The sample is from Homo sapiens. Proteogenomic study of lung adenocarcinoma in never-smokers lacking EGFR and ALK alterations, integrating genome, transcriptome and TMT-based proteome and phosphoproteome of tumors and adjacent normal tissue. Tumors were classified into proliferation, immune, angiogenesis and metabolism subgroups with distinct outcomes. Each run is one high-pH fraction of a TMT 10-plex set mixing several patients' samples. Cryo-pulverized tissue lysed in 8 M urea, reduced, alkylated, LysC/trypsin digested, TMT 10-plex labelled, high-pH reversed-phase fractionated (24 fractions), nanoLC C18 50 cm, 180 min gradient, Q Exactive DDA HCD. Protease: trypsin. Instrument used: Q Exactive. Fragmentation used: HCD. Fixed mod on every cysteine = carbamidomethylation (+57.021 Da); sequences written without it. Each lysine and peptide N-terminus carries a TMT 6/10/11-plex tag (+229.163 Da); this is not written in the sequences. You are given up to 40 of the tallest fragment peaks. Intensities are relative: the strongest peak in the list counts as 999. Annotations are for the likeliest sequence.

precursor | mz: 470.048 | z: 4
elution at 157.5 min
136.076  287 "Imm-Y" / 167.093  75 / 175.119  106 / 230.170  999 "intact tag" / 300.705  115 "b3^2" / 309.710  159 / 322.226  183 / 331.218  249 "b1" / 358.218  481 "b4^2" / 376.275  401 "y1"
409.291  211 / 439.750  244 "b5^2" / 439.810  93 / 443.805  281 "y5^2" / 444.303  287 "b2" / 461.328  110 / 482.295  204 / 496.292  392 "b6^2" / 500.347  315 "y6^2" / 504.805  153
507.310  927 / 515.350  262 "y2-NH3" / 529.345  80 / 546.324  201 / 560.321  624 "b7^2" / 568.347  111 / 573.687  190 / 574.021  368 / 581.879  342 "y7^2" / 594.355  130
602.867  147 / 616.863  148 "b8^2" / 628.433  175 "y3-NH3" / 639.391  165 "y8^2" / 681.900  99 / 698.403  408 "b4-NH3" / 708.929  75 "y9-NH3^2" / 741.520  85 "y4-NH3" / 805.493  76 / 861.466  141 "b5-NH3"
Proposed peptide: TLRDYLQLLRK (0.99)
Modifications: only the fixed ones
Theoretical neutral mass: 1876.1664 Da
Explained intensity: 64%
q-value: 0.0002
Species: Homo sapiens
Residues whose order the peaks leave open: L9-R10